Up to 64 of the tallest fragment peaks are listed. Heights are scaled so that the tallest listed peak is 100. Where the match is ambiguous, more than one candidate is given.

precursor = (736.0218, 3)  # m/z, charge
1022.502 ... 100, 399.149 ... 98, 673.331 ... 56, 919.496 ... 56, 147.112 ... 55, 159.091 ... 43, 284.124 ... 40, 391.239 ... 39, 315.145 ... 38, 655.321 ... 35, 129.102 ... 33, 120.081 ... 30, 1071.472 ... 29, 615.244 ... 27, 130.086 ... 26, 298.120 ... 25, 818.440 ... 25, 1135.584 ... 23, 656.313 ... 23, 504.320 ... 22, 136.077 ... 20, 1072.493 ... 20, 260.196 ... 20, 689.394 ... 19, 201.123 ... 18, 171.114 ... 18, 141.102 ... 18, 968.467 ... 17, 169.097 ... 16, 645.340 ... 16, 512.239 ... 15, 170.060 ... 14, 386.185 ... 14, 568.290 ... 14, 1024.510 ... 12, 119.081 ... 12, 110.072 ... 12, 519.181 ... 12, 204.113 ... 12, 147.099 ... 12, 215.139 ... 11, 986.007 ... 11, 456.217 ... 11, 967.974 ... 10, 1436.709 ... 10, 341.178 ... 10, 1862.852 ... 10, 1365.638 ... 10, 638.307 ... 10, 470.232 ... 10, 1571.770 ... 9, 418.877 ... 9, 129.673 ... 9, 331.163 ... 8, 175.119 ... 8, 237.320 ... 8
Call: WQASSLPADDLCTENAIMLK (firm)
Mods: none
Matched intensity: 72%
Bonds covered: 13 of 19
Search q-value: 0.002
Observed mass: 2205.044 Da
Residues the ladder does not order: W1-Q2, S4-L6, P7-A8, N15-A16
Ions assigned:
129.10 → y1-H2O
130.09 → y1-NH3
141.10 → PA-CO internal
147.11 → y1
159.09 → immonium W
169.10 → PA internal
201.12 → SL internal
260.20 → y2
284.12 → PAD internal
298.12 → b2-NH3
315.15 → b2
386.19 → b3
391.24 → y3
399.15 → PADD internal
504.32 → y4
568.29 → y10++
615.24 → PADDLC internal
655.32 → b6-H2O
656.31 → b6-NH3
673.33 → b6
689.39 → y6
818.44 → y7
919.50 → y8
1022.50 → y9
1071.47 → b10
1135.58 → y10
1365.64 → y12

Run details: The study covers Homo sapiens and Mus musculus. The sample: strain: C57BL/6; material: cerebellum; genotype: wild type; extract: whole tissue lysate (8 M urea); method: Orbitrap Exploris 480. Cleavage enzyme: trypsin. For these spectra the fragmentation method was HCD.